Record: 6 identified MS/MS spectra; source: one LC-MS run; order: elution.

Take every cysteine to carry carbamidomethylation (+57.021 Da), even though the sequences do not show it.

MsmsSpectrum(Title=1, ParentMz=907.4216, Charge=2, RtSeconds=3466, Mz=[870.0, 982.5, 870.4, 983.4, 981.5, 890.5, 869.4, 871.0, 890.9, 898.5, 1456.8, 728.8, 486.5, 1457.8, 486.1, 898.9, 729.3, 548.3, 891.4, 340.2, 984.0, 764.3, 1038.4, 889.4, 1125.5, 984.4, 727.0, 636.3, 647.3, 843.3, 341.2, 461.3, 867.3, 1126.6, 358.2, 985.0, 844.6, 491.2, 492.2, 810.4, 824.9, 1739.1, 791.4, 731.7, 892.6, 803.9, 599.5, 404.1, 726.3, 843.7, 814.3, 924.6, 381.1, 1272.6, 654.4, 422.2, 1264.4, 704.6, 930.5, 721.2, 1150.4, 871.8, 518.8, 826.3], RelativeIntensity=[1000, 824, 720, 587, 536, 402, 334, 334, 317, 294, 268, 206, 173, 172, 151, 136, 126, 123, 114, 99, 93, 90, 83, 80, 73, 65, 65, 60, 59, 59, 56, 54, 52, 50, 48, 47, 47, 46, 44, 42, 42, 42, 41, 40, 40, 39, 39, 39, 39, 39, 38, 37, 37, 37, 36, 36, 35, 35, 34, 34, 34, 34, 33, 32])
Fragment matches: y(4) 461.3 | y(5) +S 548.3 | y(6) +V 647.3 | y(7) +Y 810.4 | y(8) +G 867.3 | y(9) +G 924.6 | y(10) +G 981.5 | y(10)²⁺ 491.2 | y(11) +G 1038.4 | y(12) +S 1125.5 | y(13) +F 1272.6 | y(15) +PS 1456.8 | y(15)²⁺ 728.8 | y(16)²⁺ +A 764.3 | y(18)²⁺ +SA 843.7 | b(4) 358.2 | b(10) 890.5 | b(4)-H2O 340.2 | b(11)-NH3 930.5 | b(13)-NH3 1150.4 | p-H2O²⁺ 898.5 | y(12)+i 1126.6 | y(15)+i 1457.8
Call: QSAAPSFSGGGGYVSQSAR (99%)
Mods: none
Chemical formula: C76H116N24O28
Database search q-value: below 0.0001
Stretches of unproven order: S2-A3, P5-S6, Q16-R19

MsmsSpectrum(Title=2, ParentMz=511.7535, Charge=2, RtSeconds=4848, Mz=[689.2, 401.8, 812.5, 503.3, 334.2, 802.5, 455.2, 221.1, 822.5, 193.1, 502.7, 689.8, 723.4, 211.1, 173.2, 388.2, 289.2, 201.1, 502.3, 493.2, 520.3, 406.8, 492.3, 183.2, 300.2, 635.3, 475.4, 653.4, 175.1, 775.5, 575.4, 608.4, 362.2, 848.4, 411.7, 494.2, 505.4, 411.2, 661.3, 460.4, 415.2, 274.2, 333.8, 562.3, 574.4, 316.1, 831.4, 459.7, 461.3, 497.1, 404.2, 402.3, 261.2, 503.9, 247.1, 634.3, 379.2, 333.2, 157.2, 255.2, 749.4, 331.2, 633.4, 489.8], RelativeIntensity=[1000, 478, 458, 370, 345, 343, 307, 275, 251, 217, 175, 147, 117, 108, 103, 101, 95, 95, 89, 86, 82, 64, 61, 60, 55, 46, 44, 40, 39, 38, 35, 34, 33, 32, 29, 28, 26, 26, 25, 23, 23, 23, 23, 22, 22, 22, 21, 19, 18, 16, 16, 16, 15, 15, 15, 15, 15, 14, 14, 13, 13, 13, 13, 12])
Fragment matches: y(1) +R 175.1 | y(2) +V 274.2 | y(3) +N 388.2 | y(4) +D 503.3 | y(5) +W 689.2 | y(6) +L 802.5 | y(6)²⁺ 401.8 | b(2) +GY 221.1 | b(3) +L 334.2 | b(4) +W 520.3 | b(5) +D 635.3 | b(6) +N 749.4 | b(7) +V 848.4 | b(3)-H2O 316.1 | b(4)-H2O 502.3 | b(7)-NH3 831.4 | a(2) 193.1 | a(4) 492.3 | p-H2O²⁺ 502.7
Call: GYLWDNVR (99%)
Mods: none
Chemical formula: C47H67N13O13
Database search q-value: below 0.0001
Stretches of unproven order: G1-Y2

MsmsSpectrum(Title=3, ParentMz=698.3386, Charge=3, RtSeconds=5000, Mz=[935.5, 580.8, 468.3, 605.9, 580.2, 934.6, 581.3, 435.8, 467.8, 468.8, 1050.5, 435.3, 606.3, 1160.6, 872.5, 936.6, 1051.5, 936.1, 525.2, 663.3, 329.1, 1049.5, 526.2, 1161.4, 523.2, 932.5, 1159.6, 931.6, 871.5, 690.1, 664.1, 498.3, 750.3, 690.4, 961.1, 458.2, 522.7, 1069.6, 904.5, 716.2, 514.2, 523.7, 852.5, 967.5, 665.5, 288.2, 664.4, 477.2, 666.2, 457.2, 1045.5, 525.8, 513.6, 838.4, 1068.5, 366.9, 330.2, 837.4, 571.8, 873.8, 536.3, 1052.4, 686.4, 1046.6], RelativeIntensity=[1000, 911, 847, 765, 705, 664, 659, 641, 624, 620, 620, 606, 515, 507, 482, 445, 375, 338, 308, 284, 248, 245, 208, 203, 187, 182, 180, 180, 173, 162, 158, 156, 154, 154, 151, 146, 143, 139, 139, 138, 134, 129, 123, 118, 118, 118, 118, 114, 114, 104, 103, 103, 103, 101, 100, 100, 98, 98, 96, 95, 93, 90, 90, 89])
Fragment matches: y(2) +IR 288.2 | y(3) +F 435.3 | y(5) +PM 663.3 | y(6) +S 750.3 | y(7) +S 837.4 | y(8) +P 934.6 | y(8)²⁺ 467.8 | y(9) +D 1049.5 | y(18)²⁺ 961.1 | b(10) 931.6 | b(11)²⁺ +L 523.2 | b(12) +D 1159.6 | b(12)²⁺ 580.2 | b(15)²⁺ +PSS 716.2
Call: ATHTAGGYTALDPSSPMFIR (90%)
Mods: none
Chemical formula: C92H141N25O29S
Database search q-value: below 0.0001
Stretches of unproven order: A1-T2, H3-A10, P16-M17, I19-R20

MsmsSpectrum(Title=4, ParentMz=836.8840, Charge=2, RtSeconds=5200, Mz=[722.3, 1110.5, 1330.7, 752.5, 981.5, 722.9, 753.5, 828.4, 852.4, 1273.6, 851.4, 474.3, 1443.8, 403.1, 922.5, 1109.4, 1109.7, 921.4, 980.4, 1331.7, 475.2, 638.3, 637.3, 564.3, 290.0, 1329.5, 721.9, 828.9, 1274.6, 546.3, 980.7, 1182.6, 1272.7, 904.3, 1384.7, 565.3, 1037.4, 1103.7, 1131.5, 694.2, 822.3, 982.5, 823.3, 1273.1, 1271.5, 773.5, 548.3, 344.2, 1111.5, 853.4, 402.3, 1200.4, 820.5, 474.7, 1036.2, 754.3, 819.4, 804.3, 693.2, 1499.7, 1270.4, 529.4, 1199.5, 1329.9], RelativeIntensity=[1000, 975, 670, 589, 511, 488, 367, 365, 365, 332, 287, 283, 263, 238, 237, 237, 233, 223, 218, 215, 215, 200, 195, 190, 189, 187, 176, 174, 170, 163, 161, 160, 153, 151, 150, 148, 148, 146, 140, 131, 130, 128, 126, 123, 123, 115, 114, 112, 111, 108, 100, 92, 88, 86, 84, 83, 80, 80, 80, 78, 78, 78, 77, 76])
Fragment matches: y(2) +DR 290.0 | y(3) +I 403.1 | y(4) +A 474.3 | y(5) +Y 637.3 | y(6) +D 752.5 | y(7) +V 851.4 | y(8) +E 980.4 | y(9) +E 1109.4 | y(10) +Y 1272.7 | y(11) +G 1329.5 | y(12)²⁺ +I 722.3 | b(3) +TEI 344.2 | b(5) +GY 564.3 | b(6) +E 693.2 | b(7) +E 822.3 | b(8) +V 921.4 | b(10) +DY 1199.5 | b(11) +A 1270.4 | b(5)-H2O 546.3 | b(7)-H2O 804.3 | y(6)+i 753.5
Call: TEIGYEEVDYAIDR (99%)
Mods: none
Chemical formula: C73H109N17O28
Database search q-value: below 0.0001
Stretches of unproven order: T1-E2, D13-R14

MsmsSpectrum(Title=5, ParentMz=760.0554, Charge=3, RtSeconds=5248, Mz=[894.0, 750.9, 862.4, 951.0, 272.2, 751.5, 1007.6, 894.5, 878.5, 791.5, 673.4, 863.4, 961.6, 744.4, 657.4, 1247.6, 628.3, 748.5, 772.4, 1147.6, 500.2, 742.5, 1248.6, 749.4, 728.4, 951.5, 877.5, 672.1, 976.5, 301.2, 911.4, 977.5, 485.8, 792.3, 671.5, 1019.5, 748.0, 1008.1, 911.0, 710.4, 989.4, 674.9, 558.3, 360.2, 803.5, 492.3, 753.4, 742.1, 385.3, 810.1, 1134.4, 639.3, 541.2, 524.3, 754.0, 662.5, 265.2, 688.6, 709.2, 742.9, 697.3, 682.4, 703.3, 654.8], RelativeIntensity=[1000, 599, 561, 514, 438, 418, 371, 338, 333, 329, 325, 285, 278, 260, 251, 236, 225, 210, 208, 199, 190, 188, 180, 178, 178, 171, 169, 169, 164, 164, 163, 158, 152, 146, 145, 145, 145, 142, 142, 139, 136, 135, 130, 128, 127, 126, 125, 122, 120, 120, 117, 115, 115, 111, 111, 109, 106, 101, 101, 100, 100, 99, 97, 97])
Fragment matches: y(3) +PGK 301.2 | y(7) 673.4 | y(8) +V 772.4 | y(15)²⁺ 753.4 | y(16)²⁺ +I 810.1 | y(18)²⁺ +PA 894.0 | y(19)²⁺ +N 951.0 | y(20)²⁺ +I 1007.6 | b(2) +YT 265.2 | b(4) +IN 492.3 | b(13)²⁺ 697.3 | b(15)²⁺ +LV 803.5 | b(19)²⁺ 989.4 | b(3)-H2O 360.2
Call: YTINPAIAHGMSHLVGSVEPGK (90%)
Mods: none
Chemical formula: C101H160N28O30S
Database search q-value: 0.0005
Stretches of unproven order: Y1-T2, P5-A6, A8-H13, G16-E19, P20-K22

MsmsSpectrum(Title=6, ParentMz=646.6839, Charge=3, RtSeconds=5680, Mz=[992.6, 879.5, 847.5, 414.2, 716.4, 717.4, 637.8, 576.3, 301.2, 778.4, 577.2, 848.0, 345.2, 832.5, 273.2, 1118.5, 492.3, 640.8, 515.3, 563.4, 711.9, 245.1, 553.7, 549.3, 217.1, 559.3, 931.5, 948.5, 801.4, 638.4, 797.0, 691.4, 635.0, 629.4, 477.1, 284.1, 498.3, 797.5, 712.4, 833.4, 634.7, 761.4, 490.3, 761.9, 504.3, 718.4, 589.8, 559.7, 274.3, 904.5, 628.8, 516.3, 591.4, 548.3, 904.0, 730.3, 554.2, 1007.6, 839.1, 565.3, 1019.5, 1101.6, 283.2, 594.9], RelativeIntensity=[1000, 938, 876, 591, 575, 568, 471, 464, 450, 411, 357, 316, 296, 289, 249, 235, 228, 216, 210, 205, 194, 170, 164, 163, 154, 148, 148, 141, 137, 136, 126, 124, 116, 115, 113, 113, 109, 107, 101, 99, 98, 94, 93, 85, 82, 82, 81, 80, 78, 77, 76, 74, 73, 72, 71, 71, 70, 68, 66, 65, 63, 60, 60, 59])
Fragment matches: y(8) 931.5 | y(10)²⁺ +HI 591.4 | y(12)²⁺ +LQ 711.9 | y(13)²⁺ +V 761.4 | y(14)²⁺ +A 797.0 | y(15)²⁺ +T 847.5 | y(15)³⁺ 565.3 | y(16)²⁺ +L 904.5 | b(2) +ML 245.1 | b(6) 629.4 | b(9) +QHI 1007.6 | b(9)²⁺ 504.3 | b(10)²⁺ +V 553.7 | b(5)-H2O 498.3 | a(2) 217.1 | y(7) or b(15)²⁺ 832.5 | p-H2O³⁺ 640.8
Call: MLTAVLQHIVNTNDLQK (99%)
Mods: none
Chemical formula: C84H144N24O26S
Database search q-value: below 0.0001
Stretches of unproven order: H8-I9, N11-K17

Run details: The sample is from Prymnesium parvum. Sample conditions: strain: 12B1; material: lyophilized cell pellet; extract: tryptic peptides (urea/SDS lysate). Protease for the digest: trypsin. These are CID spectra acquired on Orbitrap Fusion. Fragments were measured at unit resolution, so match them within 0.5 m/z.